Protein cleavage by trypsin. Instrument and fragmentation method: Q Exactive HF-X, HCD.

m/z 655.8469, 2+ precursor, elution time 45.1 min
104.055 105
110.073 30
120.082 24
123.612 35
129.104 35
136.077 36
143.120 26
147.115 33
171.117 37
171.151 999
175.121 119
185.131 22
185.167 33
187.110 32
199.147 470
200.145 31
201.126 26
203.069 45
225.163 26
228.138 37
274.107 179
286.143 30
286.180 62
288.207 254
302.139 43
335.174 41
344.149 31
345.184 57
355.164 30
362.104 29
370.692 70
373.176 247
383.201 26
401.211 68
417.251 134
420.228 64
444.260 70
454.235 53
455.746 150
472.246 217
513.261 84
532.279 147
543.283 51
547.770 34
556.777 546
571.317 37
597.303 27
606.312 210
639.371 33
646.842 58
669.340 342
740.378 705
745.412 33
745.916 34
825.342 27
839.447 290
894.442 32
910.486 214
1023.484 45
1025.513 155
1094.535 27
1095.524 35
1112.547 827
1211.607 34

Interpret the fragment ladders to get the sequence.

The precursor ion at m/z 655.8469 carries charge 2+, so its neutral mass is 1309.679 Da.

y ladder from the C-terminus, baseline water + proton = 19.018:
y1 175.121: +156.103 = R
y2 288.207: +113.086 = L/I
y3 417.251: +129.044 = E
y4 532.279: +115.028 = D
y5 669.340: +137.061 = H
y6 740.378: +71.038 = A
y7 839.447: +99.069 = V
y8 910.486: +71.039 = A
y9 1025.513: +115.027 = D
y10 1112.547: +87.034 = S
y11 1211.607: +99.060 = V
The last y ion falls 99.08 short of MH+, which corresponds to V

b-ion ladder, read starting at the N-terminus, from a single proton (1.007):
b2 199.147: +198.140 = perhaps V + V
b3 286.180: +87.033 = S
b4 401.211: +115.031 = D
b5 472.246: +71.035 = A
b6 571.317: +99.071 = V
b(n) 894.442: +323.125 = possibly H + W (order not shown)
b(n) 1023.484: +129.042 = E
From the end of the b ladder to the whole peptide (MH+, less water): 269.19 = possibly L/I + R (order not shown)

Matched peptide: VVSDAVAHDELR. Calculated mass: 1309.663 Da. Telling L from I takes more than these masses.

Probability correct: 0.99
Annotation: 175.12 y1 | 288.21 y2 | 417.25 y3 | 532.28 y4 | 669.34 y5 | 740.38 y6 | 370.69 y6^2 | 839.45 y7 | 420.23 y7^2 | 910.49 y8 | 455.75 y8^2 | 1025.51 y9 | 513.26 y9^2 | 1112.55 y10 | 556.78 y10^2 | 1211.61 y11 | 606.31 y11^2 | 199.15 b2 | 286.18 b3 | 401.21 b4 | 472.25 b5 | 571.32 b6 | 894.44 b9 | 1023.48 b10 | 1094.54 y10-H2O | 1095.52 y10-NH3 | 547.77 y10-H2O^2 | 597.30 y11-H2O^2 | 383.20 b4-H2O | 454.24 b5-H2O | 171.15 a2 | 646.84 prec-H2O^2 | 187.11 internal-VS | 203.07 internal-SD | 274.11 internal-SDA | 286.14 internal-DAV | 302.14 internal-VSD | 373.18 internal-VSDA | 110.07 immonium H